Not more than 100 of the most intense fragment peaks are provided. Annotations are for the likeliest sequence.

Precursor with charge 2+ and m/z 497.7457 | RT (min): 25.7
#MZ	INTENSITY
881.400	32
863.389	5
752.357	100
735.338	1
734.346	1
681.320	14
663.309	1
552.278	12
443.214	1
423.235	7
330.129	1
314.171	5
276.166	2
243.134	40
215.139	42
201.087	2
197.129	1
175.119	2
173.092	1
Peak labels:
175.119	y1
276.166	y2
423.235	y3
552.278	y4
681.320	y5
752.357	y6
881.400	y7
243.134	b2
314.171	b3
443.214	b4
663.309	y5-H2O
734.346	y6-H2O
735.338	y6-NH3
863.389	y7-H2O
215.139	a2
173.092	internal EA-CO
201.087	internal EA
330.129	internal EAE
Peptide call: IEAEEFTR 99%
Molecular formula: C43H67N11O16 | Matched intensity: 100% | Bonds covered: 7 of 7 | Measured neutral mass: 993.477 Da | Residues the ladder does not order: none

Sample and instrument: Sample conditions: run type: standard. The technique used to fragment the peptides was HCD. Origin: chemical peptide synthesis.